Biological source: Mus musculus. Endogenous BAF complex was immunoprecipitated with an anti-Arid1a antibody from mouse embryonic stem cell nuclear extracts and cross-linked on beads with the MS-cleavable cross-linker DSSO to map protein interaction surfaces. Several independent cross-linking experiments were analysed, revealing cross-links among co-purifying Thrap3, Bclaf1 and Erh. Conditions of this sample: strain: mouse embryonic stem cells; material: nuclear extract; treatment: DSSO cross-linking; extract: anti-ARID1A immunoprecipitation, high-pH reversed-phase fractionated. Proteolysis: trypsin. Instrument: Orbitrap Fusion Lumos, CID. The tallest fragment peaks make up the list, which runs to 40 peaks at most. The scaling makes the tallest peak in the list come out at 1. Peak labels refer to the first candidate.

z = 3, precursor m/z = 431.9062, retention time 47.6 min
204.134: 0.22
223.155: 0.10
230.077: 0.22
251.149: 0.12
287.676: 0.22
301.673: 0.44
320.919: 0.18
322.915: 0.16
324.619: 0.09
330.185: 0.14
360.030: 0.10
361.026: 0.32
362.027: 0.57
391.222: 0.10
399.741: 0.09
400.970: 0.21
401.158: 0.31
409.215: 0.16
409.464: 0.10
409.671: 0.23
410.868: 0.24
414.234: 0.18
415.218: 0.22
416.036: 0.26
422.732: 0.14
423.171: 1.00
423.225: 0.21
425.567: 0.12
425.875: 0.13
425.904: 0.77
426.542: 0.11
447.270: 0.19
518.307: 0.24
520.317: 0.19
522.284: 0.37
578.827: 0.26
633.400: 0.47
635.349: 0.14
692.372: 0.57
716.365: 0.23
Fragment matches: 635.349 is y(5) | 692.372 is y(6) +G | 415.218 is y(7)++ +H | 522.284 is y(9)++ +LT | 578.827 is y(10)++ +L | 251.149 is b(2) +HL | 301.673 is b(5)++ +LTH | 330.185 is b(6)++ +G | 447.270 is b(4)-H2O | 223.155 is a(2) | 425.904 is p-H2O+++
Best candidate: HLLTHGSLRPY
Posterior probability: 99%
Other candidates: n/a
Modified residues: none; Formula: C59H92N18O15; Theoretical neutral mass: 1292.6990 Da; Protein: Zinc finger and SCAN domain-containing protein 10 (Zscan10, Q3URR7); Residues: 599-609; Observed mass: 1292.697 Da; Specificity: one end was not made by the enzyme; Order not fixed by the main ion series: L3-T4, S7-Y11